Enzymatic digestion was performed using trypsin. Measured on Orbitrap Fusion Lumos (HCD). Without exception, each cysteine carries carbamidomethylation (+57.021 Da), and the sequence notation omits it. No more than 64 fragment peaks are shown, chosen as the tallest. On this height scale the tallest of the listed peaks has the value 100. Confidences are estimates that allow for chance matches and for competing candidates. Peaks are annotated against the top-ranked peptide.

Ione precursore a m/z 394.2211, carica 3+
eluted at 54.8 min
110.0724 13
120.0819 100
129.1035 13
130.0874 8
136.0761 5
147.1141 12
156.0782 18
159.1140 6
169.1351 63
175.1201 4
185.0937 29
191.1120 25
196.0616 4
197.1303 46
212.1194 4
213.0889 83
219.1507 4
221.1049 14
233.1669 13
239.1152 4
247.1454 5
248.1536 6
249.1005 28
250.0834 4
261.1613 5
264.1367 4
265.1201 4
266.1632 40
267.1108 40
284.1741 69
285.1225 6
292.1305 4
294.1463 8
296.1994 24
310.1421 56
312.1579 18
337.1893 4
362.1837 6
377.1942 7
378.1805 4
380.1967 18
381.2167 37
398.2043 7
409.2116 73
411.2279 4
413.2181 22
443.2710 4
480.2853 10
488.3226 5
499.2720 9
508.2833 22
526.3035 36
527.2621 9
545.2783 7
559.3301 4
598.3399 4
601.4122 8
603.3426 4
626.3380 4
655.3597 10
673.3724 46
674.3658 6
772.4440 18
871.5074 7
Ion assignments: y1 +K at 147.1141, y2 +H at 284.1741, y3 +E at 413.2181, y4 +L at 526.3035, y5 +F at 673.3724, y5 2+ at 337.1893, y6 +V at 772.4440, y7 +V at 871.5074, b2 +PD at 213.0889, b3 +P at 310.1421, b4 +V at 409.2116, b5 +V at 508.2833, y1-H2O at 129.1035, y1-NH3 at 130.0874, y2-H2O at 266.1632, y5-H2O at 655.3597, b3-H2O at 292.1305, a2 at 185.0937, a4 at 381.2167, a5 at 480.2853, int. PV-CO at 169.1351, int. PV at 197.1303, int. VF-CO at 219.1507, int. FL-CO at 233.1669, int. EH-CO at 239.1152, int. VF at 247.1454, int. EH-H2O at 249.1005, int. FL at 261.1613, int. EH at 267.1108, int. PVV at 296.1994, int. DPV at 312.1579, int. LEH-H2O at 362.1837, int. LEH at 380.1967, int. DPVV at 411.2279, int. PVVF at 443.2710, int. FLEH at 527.2621, immonium H at 110.0724, immonium F at 120.0819
Rank 1: PDPVVFLEHK
Probability correct: 99%
Modified residues: none; Formula: C56H85N13O15; Monoisotopic mass: 1179.6288 Da; Matched intensity: 85%; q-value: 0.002; Residues whose order the peaks leave open: P1-D2